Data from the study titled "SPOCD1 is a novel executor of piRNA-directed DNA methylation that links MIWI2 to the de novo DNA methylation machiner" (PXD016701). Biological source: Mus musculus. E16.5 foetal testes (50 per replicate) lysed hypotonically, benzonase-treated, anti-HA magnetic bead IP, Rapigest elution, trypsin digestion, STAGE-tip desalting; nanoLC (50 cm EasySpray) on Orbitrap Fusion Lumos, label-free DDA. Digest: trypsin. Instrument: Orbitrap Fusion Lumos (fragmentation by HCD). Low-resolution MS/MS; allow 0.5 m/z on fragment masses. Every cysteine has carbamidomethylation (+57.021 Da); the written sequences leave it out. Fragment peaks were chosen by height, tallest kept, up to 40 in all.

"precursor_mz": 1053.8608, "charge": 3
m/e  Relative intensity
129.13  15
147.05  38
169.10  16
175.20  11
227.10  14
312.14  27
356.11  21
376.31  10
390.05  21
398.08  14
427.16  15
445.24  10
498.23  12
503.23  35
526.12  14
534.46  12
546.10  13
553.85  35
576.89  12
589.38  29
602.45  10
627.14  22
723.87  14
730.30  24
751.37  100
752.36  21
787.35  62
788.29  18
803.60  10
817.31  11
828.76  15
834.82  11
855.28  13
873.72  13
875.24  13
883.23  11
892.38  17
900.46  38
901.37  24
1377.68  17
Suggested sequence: RIQAGPQPEEAAEPVDFSSSYLGQVLNTR
Chance of being right: 99%
Mods: none
Chemical formula: C137H215N39O47
Theoretical neutral mass: 3158.5633 Da
Error: -0.8 ppm
Bond coverage: 14 of 28
Protein's organism: Mus musculus
Observed mass: 3158.561 Da
Order not shown by the fragments: R1-Q3, A4-G5, P8-E10, A12-E13, P14-Y21, N27-T28
Peaks accounted for: y1+ 175.20; y3+ 390.05; y4+ 503.23; y5+ 602.45; y6+ 730.30; y7+ 787.35; y8+ 900.46; y16++ 892.38; b3+ 398.08; b5+ 526.12; b6++ 312.14; b7+ 751.37; b7++ 376.31; b10++ 553.85; b11++ 589.38; b13+ 1377.68; a5+ 498.23; y15-NH3++ or y15-H2O++ 834.82; b7+ iso1 752.36; y7+ iso1 788.29; y8+ iso1 901.37